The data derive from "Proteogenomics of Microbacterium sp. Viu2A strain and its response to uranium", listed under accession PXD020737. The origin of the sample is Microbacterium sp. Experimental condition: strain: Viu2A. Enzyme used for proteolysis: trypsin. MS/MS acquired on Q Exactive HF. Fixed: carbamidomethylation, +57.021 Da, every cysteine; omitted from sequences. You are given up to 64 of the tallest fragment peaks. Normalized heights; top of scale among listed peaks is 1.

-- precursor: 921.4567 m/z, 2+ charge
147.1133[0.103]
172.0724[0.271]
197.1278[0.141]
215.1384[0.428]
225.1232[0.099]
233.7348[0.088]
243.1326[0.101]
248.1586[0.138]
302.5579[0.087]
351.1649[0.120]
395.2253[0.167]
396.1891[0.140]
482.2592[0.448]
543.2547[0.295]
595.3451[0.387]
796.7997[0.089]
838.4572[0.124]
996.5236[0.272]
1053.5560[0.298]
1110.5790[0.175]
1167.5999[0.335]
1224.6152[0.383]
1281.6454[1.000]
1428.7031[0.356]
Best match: EIGNFGGGGGGTGSVLSFTK 99%
Modifications: none | Elemental formula: C80H124N22O28 | Precursor error: +1.8 ppm | Explained intensity: 91% | Neutral mass: 1840.899 Da
Explained peaks: {"1281.6454": "y15", "482.2592": "y4", "215.1384": "a2", "595.3451": "y5", "1224.6152": "y14", "1428.7031": "y16", "1167.5999": "y13", "1053.5560": "y11", "543.2547": "b5-18", "996.5236": "y10", "172.0724": "int GN", "1110.5790": "y12", "395.2253": "y3", "396.1891": "b4-18", "248.1586": "y2", "838.4572": "y8", "147.1133": "y1", "243.1326": "b2", "225.1232": "b2-18"}